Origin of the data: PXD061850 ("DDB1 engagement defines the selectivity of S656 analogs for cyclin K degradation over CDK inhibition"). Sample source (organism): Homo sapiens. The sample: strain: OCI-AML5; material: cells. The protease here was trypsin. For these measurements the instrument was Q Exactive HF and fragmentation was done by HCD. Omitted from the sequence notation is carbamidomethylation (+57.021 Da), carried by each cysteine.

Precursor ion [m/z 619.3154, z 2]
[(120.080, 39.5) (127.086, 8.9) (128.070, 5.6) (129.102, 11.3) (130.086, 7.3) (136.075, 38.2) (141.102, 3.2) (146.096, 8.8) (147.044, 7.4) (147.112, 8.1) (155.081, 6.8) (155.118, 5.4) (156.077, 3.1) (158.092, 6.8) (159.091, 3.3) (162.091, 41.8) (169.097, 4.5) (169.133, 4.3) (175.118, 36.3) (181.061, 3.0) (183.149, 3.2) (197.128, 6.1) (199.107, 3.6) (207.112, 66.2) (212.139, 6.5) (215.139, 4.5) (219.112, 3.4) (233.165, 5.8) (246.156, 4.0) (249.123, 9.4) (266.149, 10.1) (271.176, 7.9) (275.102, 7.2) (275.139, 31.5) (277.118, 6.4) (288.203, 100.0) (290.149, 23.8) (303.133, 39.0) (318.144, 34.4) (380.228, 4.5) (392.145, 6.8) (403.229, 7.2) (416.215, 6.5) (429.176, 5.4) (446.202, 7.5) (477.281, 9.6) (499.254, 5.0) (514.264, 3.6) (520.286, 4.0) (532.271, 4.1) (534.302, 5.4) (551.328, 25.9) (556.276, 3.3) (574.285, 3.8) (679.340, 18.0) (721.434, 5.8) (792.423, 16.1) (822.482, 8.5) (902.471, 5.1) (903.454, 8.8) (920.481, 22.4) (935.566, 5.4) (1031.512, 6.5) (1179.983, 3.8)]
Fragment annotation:
- y1, 175.118
- y2, 288.203
- y3, 403.229
- y4, 532.271
- y5, 679.340
- y6, 792.423
- y7, 920.481
- b2, 318.144
- b3, 446.202
- y1-NH3, 158.092
- y2-NH3, 271.176
- y4-H2O, 514.264
- y7-H2O, 902.471
- y7-NH3, 903.454
- y8-NH3, 1031.512
- b3-NH3, 429.176
- a1, 162.091
- a2, 290.149
- FE-CO internal, 249.123
- FE internal, 277.118
- FED internal, 392.145
- immonium F, 120.080
- immonium Y, 136.075
Peptide matches:
#1 [+26.0157]-YQQLFEDIR [0.90]
Mods: an acetaldehyde adduct on the N-terminus
Precursor mass error: +1.9 ppm
Intensity explained: 55%
Bond coverage: 7 of 8
Taxon: Homo sapiens
Observed mass: 1236.616 Da